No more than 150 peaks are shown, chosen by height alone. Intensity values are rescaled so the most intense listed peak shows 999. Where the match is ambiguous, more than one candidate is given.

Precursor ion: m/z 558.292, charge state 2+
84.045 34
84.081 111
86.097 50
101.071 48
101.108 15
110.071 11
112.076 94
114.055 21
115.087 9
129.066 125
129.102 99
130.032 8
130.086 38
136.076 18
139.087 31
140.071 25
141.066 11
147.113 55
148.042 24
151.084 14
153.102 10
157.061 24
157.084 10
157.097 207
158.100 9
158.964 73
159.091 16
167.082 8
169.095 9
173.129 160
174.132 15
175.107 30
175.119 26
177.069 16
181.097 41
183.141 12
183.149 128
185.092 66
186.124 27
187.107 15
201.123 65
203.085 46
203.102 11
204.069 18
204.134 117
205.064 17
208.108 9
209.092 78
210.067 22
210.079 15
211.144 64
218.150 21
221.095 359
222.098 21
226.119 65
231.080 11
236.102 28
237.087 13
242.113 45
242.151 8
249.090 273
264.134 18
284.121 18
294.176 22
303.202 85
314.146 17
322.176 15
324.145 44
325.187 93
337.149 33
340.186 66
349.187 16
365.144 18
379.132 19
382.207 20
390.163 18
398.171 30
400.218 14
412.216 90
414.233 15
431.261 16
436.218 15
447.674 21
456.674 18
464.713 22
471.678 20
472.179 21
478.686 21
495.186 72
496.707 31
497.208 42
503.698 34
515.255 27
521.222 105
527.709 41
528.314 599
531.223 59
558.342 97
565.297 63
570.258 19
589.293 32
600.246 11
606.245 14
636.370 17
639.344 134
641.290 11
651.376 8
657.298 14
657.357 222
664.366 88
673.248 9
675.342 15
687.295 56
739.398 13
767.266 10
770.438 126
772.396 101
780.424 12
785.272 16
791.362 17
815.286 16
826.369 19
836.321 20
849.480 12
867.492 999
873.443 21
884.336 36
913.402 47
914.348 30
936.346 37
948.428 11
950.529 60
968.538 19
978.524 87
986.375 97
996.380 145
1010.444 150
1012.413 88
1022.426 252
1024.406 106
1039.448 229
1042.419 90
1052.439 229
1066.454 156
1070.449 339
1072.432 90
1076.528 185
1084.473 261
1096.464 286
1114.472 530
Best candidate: M[Oxidation]TPIEPQVGK, probability 99%
PTMs: oxidation on M1; Molecular formula: C48H82N12O16S; Intensity explained: 38%; Protein's organism: Nitrososphaera viennensis; Measured neutral mass: 1114.569 Da; Cleavage: one end was not made by the enzyme
Fragment assignments:
| m/z | ion |
|---|---|
| 84.045 | E-H2O immonium |
| 84.081 | K-NH3 immonium |
| 86.097 | L/I immonium |
| 101.071 | Q immonium |
| 101.108 | K immonium |
| 129.102 | y1-H2O |
| 130.086 | y1-NH3 |
| 147.113 | y1 |
| 185.092 | b2-CH4SO |
| 186.124 | y2-H2O |
| 187.107 | y2-NH3 |
| 204.134 | y2 |
| 221.095 | a2 |
| 222.098 | a2 M+1 |
| 231.080 | b2-H2O |
| 249.090 | b2 |
| 303.202 | y3 |
| 322.176 | int PIE-H2O |
| 325.187 | int PQV |
| 340.186 | int PIE |
| 382.207 | int PQVG |
| 414.233 | y4-NH3 |
| 431.261 | y4 |
| 528.314 | y5 |
| 565.297 | int PIEPQ |
| 570.258 | b5-H2O |
| 639.344 | y6-H2O |
| 657.357 | y6 |
| 664.366 | int PIEPQV |
| 770.438 | y7 |
| 849.480 | y8-H2O |
| 867.492 | y8 |
| 950.529 | y9-H2O |
| 968.538 | y9 |

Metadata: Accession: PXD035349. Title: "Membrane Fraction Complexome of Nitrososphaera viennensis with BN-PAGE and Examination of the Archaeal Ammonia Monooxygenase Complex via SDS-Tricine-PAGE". The biological source of the sample is Nitrososphaera viennensis EN76. Digestion of the proteins employed trypsin. Source instrument: Q Exactive HF. The software merged each recognised isotope cluster into one peak at charge 1.